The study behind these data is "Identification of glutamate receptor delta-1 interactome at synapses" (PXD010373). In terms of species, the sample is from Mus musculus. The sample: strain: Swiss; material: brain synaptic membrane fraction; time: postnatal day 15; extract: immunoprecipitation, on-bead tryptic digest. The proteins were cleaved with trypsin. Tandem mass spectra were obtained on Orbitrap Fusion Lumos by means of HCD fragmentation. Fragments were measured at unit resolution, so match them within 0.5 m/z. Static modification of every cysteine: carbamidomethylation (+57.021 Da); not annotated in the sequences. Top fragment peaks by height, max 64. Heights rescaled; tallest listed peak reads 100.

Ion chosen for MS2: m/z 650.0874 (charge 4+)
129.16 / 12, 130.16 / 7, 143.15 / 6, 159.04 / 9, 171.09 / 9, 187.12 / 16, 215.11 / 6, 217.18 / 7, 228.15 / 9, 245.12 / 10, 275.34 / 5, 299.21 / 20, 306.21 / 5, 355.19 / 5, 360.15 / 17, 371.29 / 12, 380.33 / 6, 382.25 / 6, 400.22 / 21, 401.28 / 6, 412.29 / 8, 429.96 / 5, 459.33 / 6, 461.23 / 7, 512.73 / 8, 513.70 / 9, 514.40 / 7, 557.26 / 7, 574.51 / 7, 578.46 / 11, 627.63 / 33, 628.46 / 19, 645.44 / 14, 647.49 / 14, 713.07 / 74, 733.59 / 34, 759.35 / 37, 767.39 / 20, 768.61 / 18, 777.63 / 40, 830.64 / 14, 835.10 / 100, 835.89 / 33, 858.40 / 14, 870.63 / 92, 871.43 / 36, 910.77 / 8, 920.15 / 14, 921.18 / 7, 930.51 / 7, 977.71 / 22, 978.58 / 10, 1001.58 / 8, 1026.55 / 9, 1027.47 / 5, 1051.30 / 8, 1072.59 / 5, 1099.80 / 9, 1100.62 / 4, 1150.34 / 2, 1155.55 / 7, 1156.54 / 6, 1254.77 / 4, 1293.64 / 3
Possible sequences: {"LGQTPFDVADEGLVEHLEMLQKK": "confident, 99%"}
Elemental formula: C115H185N29O37S; Calculated monoisotopic mass: 2596.3207 Da; Precursor error: -0.1 ppm; Bond coverage: 14 of 22; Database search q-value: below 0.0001; From protein: Protein phosphatase 1 regulatory subunit 12B (Ppp1r12b, Q8BG95); Protein positions: 282-304; Taxon: Mus musculus; Observed mass: 2596.320 Da; Order not fixed by the main ion series: L1-G2, G12-L13, V14-E15, H16-E18, M19-Q21
Annotated peaks: {"143.15": "a2", "171.09": "b2", "275.34": "y2", "299.21": "b3", "382.25": "b4-H2O", "400.22": "b4", "401.28": "b4 iso1", "557.26": "y14^3", "578.46": "y9^2 or b11-H2O^2", "647.49": "y5", "713.07": "y12^2", "733.59": "y19^3", "759.35": "b7", "767.39": "y20^3", "777.63": "y13^2", "835.10": "y14^2", "858.40": "b8", "870.63": "y15^2", "920.15": "y16^2", "977.71": "y17^2", "1026.55": "y8", "1051.30": "y18^2", "1099.80": "y19^2", "1254.77": "y10"}